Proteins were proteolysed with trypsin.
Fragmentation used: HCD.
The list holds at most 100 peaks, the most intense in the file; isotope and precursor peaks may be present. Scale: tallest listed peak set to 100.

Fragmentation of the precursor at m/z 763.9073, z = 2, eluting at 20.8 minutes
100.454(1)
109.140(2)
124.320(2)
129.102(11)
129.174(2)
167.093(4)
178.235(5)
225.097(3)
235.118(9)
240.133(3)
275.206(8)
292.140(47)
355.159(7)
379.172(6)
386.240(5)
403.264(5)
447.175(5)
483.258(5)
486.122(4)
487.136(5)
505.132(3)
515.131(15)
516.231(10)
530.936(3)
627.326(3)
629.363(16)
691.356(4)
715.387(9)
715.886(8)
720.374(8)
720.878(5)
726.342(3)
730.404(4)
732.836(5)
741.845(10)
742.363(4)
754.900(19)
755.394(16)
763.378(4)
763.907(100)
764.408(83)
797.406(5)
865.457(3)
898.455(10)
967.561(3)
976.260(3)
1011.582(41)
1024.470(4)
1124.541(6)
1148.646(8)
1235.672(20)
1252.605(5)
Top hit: PH[+57.0215]SHPALTPEQKK (moderate); or [+57.0215]-PHSHPALTPEQKK (very weak)
The site of the modification is ambiguous.
Neutral mass: 1525.800 Da
Peak identities under the best match: 275.206 = y2, 403.264 = y3, 629.363 = y5, 730.404 = y6, 1011.582 = y9, 1148.646 = y10, 1235.672 = y11, 715.387 = y12^2+, 292.140 = b2, 379.172 = b3, 516.231 = b4, 797.406 = b7, 898.455 = b8, 1124.541 = b10, 1252.605 = b11, 129.102 = y1-18, 386.240 = y3-17, 754.900 = precursor-18^2+, 763.907 = precursor^2+, 225.097 = internal SH, 235.118 = internal HP, 355.159 = internal PEQ, 483.258 = internal PEQK, 715.886 = y12^2+ isotope, 764.408 = precursor^2+ isotope